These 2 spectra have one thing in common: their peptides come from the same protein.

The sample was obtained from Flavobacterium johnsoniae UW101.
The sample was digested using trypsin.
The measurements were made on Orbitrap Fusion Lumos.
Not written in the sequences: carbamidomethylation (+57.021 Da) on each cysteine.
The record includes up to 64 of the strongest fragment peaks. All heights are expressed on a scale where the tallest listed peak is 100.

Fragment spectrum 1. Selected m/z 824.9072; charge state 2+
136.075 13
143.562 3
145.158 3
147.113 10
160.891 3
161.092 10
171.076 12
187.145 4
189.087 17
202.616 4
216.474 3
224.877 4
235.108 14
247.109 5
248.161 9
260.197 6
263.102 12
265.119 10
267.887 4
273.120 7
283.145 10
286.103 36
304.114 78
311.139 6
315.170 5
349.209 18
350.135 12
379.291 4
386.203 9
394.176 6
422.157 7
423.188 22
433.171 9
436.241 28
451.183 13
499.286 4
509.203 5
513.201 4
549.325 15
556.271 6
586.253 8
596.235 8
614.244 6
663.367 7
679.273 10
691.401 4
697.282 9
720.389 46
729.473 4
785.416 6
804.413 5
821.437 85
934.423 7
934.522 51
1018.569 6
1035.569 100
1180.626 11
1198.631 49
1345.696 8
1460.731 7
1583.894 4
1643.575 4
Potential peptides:
1. TSDFYTITGNLSTTK, probability 0.99
Matched peaks:
m/z 136.075: imm(Y)
m/z 147.113: y1
m/z 161.092: a2
m/z 171.076: b2-H2O
m/z 189.087: b2
m/z 235.108: internal DF-CO
m/z 247.109: internal YT-H2O
m/z 248.161: y2
m/z 263.102: internal DF
m/z 265.119: internal YT
m/z 273.120: internal TGN
m/z 283.145: internal FY-CO
m/z 286.103: b3-H2O
m/z 304.114: b3
m/z 311.139: internal FY
m/z 349.209: y3
m/z 350.135: internal SDF
m/z 386.203: internal ITGN
m/z 423.188: a4
m/z 433.171: b4-H2O
m/z 436.241: y4
m/z 451.183: b4
m/z 513.201: internal SDFY
m/z 549.325: y5
m/z 586.253: a5
m/z 596.235: b5-H2O
m/z 614.244: b5
m/z 663.367: y6
m/z 697.282: b6-H2O
m/z 720.389: y7
m/z 804.413: y8-NH3
m/z 821.437: y8
m/z 934.522: y9
m/z 1035.569: y10
m/z 1180.626: y11-H2O
m/z 1198.631: y11
m/z 1345.696: y12
m/z 1460.731: y13

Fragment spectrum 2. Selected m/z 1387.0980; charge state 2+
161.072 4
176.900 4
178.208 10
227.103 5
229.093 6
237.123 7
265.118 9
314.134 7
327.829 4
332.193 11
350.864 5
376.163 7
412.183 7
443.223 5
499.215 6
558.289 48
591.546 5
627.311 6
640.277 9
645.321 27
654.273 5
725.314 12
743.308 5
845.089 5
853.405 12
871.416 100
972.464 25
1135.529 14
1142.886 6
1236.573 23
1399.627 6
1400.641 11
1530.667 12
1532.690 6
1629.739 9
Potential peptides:
1. TYNNFDTNSSVMYTYTPESPENAK, probability 0.99
Matched peaks:
m/z 227.103: internal PE
m/z 229.093: internal NN
m/z 237.123: a2
m/z 265.118: b2
m/z 314.134: internal PES
m/z 332.193: y3
m/z 376.163: internal NNF
m/z 412.183: internal PENA
m/z 443.223: y4-H2O
m/z 558.289: y5
m/z 627.311: y6-H2O
m/z 640.277: b5
m/z 645.321: y6
m/z 654.273: internal PESPEN
m/z 853.405: y8-H2O
m/z 871.416: y8
m/z 972.464: y9
m/z 1135.529: y10
m/z 1236.573: y11
m/z 1399.627: y12
m/z 1530.667: y13
m/z 1629.739: y14

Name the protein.
Candidate pectin or pectate lyase (Fjoh_1231, A5FKK5).

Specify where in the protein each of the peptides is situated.
TYNNFDTNSSVMYTYTPESPENAK (455-478), TSDFYTITGNLSTTK (731-745).

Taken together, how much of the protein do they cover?
Covered residues: 39/919 (4%).